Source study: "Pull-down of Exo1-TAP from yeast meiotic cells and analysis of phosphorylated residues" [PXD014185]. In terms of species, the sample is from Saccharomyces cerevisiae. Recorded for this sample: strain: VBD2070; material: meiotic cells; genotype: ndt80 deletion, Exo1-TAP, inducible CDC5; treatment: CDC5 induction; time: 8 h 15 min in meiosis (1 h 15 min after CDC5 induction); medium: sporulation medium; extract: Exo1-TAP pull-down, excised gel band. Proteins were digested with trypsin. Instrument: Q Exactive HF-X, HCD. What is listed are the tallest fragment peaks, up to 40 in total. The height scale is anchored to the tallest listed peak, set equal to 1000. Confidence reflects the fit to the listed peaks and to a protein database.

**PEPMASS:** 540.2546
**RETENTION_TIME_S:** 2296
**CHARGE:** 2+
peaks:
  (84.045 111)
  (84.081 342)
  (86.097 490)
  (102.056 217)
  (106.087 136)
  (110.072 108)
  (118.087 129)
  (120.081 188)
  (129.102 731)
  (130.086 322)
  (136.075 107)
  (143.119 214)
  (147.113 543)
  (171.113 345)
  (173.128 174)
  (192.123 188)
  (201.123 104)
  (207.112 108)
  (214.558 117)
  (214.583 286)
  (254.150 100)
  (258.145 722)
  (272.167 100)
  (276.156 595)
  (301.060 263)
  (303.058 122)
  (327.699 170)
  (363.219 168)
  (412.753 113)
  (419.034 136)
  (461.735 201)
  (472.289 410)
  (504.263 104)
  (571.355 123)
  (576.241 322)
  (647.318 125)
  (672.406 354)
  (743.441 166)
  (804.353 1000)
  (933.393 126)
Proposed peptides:
1. [+42.0106]-DRFDIDEK [80%]
Observed mass: 1078.495 Da
Labelled peaks:
804.35: b6+
129.10: y1-H2O+
258.15: y2-H2O+
276.16: y2+
147.11: y1+
86.10: immonium L/I
84.08: immonium K-NH3
130.09: y1-NH3+
576.24: b4+
102.06: immonium E
461.74: y7++
120.08: immonium F
933.39: b7+
84.05: immonium E-H2O
504.26: y4+